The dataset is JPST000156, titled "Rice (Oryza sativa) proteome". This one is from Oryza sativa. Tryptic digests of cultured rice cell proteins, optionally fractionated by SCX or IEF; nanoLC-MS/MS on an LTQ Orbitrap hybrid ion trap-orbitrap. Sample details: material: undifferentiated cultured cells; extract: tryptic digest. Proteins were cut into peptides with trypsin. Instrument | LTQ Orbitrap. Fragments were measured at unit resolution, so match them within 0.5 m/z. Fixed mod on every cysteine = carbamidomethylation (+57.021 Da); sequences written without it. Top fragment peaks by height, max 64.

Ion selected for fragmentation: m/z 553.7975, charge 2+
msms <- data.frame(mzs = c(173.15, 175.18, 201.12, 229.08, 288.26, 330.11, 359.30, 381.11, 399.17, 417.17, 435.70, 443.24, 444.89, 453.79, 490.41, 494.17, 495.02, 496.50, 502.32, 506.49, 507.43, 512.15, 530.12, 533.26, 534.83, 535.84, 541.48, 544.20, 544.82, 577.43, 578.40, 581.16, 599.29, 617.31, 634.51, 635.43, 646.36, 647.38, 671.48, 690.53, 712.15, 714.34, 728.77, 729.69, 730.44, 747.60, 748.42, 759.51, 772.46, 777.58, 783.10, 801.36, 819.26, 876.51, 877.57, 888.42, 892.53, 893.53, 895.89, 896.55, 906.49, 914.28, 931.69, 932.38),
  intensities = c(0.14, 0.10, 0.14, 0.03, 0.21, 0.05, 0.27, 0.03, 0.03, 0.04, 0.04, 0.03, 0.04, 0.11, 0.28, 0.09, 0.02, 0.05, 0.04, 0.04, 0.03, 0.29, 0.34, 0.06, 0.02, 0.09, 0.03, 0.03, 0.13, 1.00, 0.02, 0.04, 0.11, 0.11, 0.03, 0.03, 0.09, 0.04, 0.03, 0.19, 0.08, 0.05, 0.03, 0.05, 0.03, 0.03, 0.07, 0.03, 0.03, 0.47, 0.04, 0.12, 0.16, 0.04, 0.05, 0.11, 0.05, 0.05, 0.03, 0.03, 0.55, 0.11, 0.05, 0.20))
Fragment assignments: 175.18 = y1 +R | 288.26 = y2 +I | 359.30 = y3 +A | 490.41 = y4 +M | 577.43 = y5 +S | 690.53 = y6 +L | 777.58 = y7 +S | 906.49 = y8 +E | 453.79 = y8 2+ | 201.12 = b2 +SL | 330.11 = b3 +E | 417.17 = b4 +S | 530.12 = b5 +L | 617.31 = b6 +S | 748.42 = b7 +M | 819.26 = b8 +A | 932.38 = b9 +I | 759.51 = y7-H2O | 888.42 = y8-H2O | 399.17 = b4-H2O | 599.29 = b6-H2O | 801.36 = b8-H2O | 173.15 = a2 | 544.82 = p-H2O 2+ | 578.40 = y5 M+1
Match: SLESLSMAIR (99%)
Error: +0.3 ppm; Intensity explained: 72%; Bond coverage: 8 of 9; Species: Oryza sativa; Residues the ladder does not order: S1-L2